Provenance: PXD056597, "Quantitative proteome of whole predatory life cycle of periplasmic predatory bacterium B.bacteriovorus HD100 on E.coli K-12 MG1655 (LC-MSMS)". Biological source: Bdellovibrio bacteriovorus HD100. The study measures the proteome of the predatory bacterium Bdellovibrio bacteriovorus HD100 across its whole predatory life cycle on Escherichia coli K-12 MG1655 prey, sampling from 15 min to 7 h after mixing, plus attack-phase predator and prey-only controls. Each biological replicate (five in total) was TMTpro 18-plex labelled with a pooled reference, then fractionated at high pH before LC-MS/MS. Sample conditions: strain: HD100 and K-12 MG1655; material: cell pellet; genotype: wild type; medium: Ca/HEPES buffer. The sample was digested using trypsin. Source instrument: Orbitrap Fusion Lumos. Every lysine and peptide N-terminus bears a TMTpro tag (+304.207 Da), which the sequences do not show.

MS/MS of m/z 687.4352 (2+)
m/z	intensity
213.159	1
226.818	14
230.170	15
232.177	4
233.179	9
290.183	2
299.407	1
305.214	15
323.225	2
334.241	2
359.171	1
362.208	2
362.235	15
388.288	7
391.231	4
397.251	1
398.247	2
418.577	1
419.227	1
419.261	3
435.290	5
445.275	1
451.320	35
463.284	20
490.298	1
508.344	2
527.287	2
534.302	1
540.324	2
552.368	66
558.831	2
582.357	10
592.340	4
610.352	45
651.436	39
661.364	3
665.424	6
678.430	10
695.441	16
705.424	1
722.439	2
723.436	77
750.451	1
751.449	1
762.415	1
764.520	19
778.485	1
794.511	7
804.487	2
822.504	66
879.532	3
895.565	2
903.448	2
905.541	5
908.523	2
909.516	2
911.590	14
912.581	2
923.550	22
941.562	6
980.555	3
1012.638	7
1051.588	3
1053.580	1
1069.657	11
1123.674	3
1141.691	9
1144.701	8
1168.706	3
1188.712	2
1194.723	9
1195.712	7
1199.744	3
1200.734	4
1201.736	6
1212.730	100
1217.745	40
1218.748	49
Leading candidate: GTFLVTK
Assignment confidence: confident
Also possible: -
PTMs: only the fixed ones
Chemical formula: C52[13C]14H110N10[15N]4O16
Theoretical neutral mass: 1372.8575 Da
Error: -1.2 ppm
Matched intensity: 58%
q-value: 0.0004
Observed mass: 1372.856 Da
Order taken from the database: none
Ion assignments: 451.320 (y1), 552.368 (y2), 651.436 (y3), 764.520 (y4), 911.590 (y5), 1012.638 (y6), 362.235 (b1), 463.284 (b2), 610.352 (b3), 723.436 (b4), 822.504 (b5), 923.550 (b6), 445.275 (b2-H2O), 592.340 (b3-H2O), 705.424 (b4-H2O), 804.487 (b5-H2O), 905.541 (b6-H2O), 334.241 (a1), 435.290 (a2), 582.357 (a3), 695.441 (a4), 794.511 (a5), 678.430 (p-H2O++), 213.159 (internal-LV), 362.208 (internal-TFL), 305.214 (tag ion)